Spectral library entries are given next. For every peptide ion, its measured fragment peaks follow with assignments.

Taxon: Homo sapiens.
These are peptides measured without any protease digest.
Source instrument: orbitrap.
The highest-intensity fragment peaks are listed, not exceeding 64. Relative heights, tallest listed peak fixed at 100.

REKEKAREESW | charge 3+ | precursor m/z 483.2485
100.1127 2
110.0718 3
112.0509 1
129.1026 7
130.7535 1
130.7655 2
136.0621 1
136.0758 2
152.0569 3
159.0920 7 imm W
182.0815 1
184.0739 1
188.0710 13
205.0976 6 y1
239.1502 1
251.1504 1
259.1231 2
292.1294 3 y2
325.8111 2
335.8315 1
395.8527 7
414.2458 2 b3
423.7563 1
466.2314 1
514.2852 1 b8^2+
543.2881 2 b4
630.8379 2
671.3832 4 b5
716.3201 1
727.4214 1
777.3537 5 y6
864.5168 7
905.4487 2 y7
947.5393 2
965.5652 59
966.4730 3
1128.6146 4 a9
1139.5837 2 b9-NH3
1156.6079 20 b9
1197.6346 20
1208.6018 3
1215.6478 2 a10
1225.6285 34 b10-H2O
1243.6393 29 b10
1261.6522 15
1318.6760 5
1383.7076 3
1401.7242 16
1429.7175 17
1446.4429 3
1447.7302 100 p
How sure: 99%

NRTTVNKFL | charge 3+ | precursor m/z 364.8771
83.6991 6
83.7051 11
83.7125 14
83.7188 15
84.0450 16
84.0814 24 imm K-NH3
86.0970 100 imm L/I
87.0558 9 a1
88.0399 8
100.1126 21
101.0715 5
104.0532 5
110.0716 10
118.0865 6
120.0812 27 imm F
129.1025 47
130.7626 5
130.7761 7
130.7885 10
130.7976 14
130.8044 10
130.8148 10
132.1022 26 y1
136.0758 20
157.1336 5
173.0814 9
173.1288 5
187.1442 25
203.1032 8
209.0923 12
210.5352 6
225.1346 5
226.1189 24
228.1228 6 b4-H2O^2+
243.1452 27
271.1519 9 b2
272.6640 7
336.8950 8
344.2015 6 a3
347.1611 6
347.2025 10
348.9350 13
354.1890 6 b3-H2O
362.2191 5
366.9456 12
368.9234 6
372.2010 12 b3
383.2288 9
390.2136 21 int(NKF)
407.2657 5 y3
417.7390 8
429.2210 18
431.7373 7
445.2527 12 a4
455.2359 33 b4-H2O
473.2473 82 b4
480.7708 5
497.2852 14
504.2833 7 y4-NH3
521.3091 20 y4
523.2098 7
710.4003 5
846.2323 5
880.4777 37
How sure: 99%

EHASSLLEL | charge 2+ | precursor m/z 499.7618
70.0659 5
72.0815 22
83.6990 2
83.7053 8
83.7173 15
83.7243 11
83.7368 4
84.0450 9 imm E-H2O
86.0971 100 imm L/I
100.1125 2
102.0556 31 a1
105.1932 3
110.0717 5 imm H
118.0865 9
120.0811 3
130.7720 3
130.7845 9
130.7975 7
130.8110 15
130.8217 9
130.8338 3
130.8451 3
132.1022 42 y1
142.1100 6
157.1339 3
159.1124 3
170.1052 3
173.1290 23 int(SL-CO)
185.1290 2
197.1285 14
201.1239 6 int(SL)
205.1184 15
209.1031 2 int(HA)
210.8006 2
215.1396 4
233.1502 3
233.1649 3
243.1343 62 y2-H2O
261.1451 4 y2
267.1092 9 b2
338.1467 5 b3
355.6945 2
407.1677 4 b4-H2O
425.1787 2 b4
453.3718 2
476.1905 5
494.1988 6 b5-H2O
512.2108 2 b5
523.2420 4
523.2605 2
557.3066 3
566.1785 2
589.2742 6
597.2988 5 a6
607.2844 33 b6-H2O
625.2935 42 b6
665.2480 4
705.2188 2
710.3778 5
720.3723 5 b7-H2O
738.3763 29 b7
757.3460 3
764.3218 2
867.4219 7 b8
How sure: 99%

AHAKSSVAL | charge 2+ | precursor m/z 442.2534
70.0658 7
72.0814 23 imm V
74.0970 4
83.6891 11
83.6995 12
83.7070 9
83.7182 3
84.0448 3
86.0970 45 imm L/I
89.0601 6
100.1125 71
110.0715 7 imm H
117.0184 4
118.0864 4
129.1023 7
130.7537 6
130.7674 5
130.7793 15
130.7907 6
132.1021 47 y1
133.0859 5
136.0757 3
136.0868 3
141.1020 3
157.1336 4
166.0611 6
167.1547 10
181.1086 12 a2
192.0765 15
197.1285 5
200.1389 3 int(AK)
203.1390 41 y2
209.1034 63 b2
262.0699 6
264.0651 5
274.1401 3 int(SSV)
280.1407 17 b3
310.6791 3
323.1764 4
332.1824 8 b7-H2O^2+
341.1861 4 b7^2+
345.1911 7
358.6952 3
445.2774 4
473.2723 7
495.2666 6 b5
516.3134 7
523.1322 3
544.3077 5
564.2885 5 b6-H2O
582.2985 3 b6
635.3262 2
635.3616 20
653.3728 63 a7
663.3572 8 b7-H2O
675.4033 18 y7
681.3655 9 b7
706.3987 47
724.4088 100 a8
734.3939 16 b8-H2O
752.4050 17 b8
812.4614 31 y8
848.4612 9
883.4995 38 p
How sure: 99%

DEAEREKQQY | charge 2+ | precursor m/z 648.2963
129.0662 9
129.1026 44
136.0622 18
136.0760 33 imm Y
152.0571 29
165.0552 7
181.0613 27
182.0815 30 y1
195.1132 12
199.0719 15
201.0874 7 int(EA)
217.0825 93 a2
222.1240 7
240.0988 11
240.1348 8
245.0776 77 b2
247.1084 23
292.1300 50 b5-H2O^2+
293.1142 43 y2-NH3
310.1408 8 y2
316.1149 14 b3
404.2264 10
420.1876 9 y3-H2O
476.2144 7
484.7270 20 b8-H2O^2+
485.2240 23 b8-H2O^2+ isotope
557.7604 9 b9^2+
585.3489 8
601.2584 20 b5
614.3328 25
702.3073 24 a6
724.3754 12
725.3598 18
730.3021 33 b6
742.3751 28
747.3284 58
782.3825 9
808.4008 8
834.4107 7 y6-NH3
836.3972 9
842.3978 7
851.4388 8 y6
853.4185 35
858.3973 100 b7
871.4371 21
875.4272 27
941.4431 9
958.4606 29 a8
963.4589 8 y7-NH3
968.4481 10 b8-H2O
969.4375 24 b8-NH3
980.4812 11 y7
986.4581 82 b8
1003.4823 14
1034.4938 22 y8-NH3
1051.5132 16 y8
1052.5261 23
1097.4935 7 b9-NH3
1115.4967 28
1132.5248 17
1180.5623 7 y9
1233.5442 12
1250.5741 11
1261.5480 20
How sure: 99%

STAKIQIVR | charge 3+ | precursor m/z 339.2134
129.1026 22
131.0819 15
143.0819 3
143.1183 4
145.0971 2
158.0927 2 y1-NH3
159.0769 17
159.1132 94
161.0921 3 a2
171.1134 1
175.1194 23 y1
185.1653 2
187.1082 9
189.0877 2 b2
195.1000 1
200.1398 3
213.1244 4
213.1605 2
230.1438 2
240.1348 2
242.1504 2 b5-H2O^2+
251.1265 5
251.1621 2
258.1458 11
265.1055 1
270.1827 1
271.1446 2
274.1884 3 y2
277.1418 2
278.1726 1
281.1003 2
293.1378 1
303.1782 3
321.1314 5
321.1692 1
370.2449 2 y3-NH3
387.2729 4 y3
398.2533 2
417.2569 3
442.2531 20
459.2797 14
464.7907 2
497.3221 2 y4-H2O
498.3041 4 y4-NH3
512.3290 3
515.3312 17 y4
530.3424 2
555.3375 24
572.3644 26
611.3975 3
628.4154 26 y5
634.2457 4
643.1743 3
654.4059 8
655.3937 3
671.4348 24
673.4014 9
742.4713 18
756.5109 10 y6
797.4872 3
811.4904 5
827.5487 3 y7
829.5018 100
839.4861 4
How sure: 99%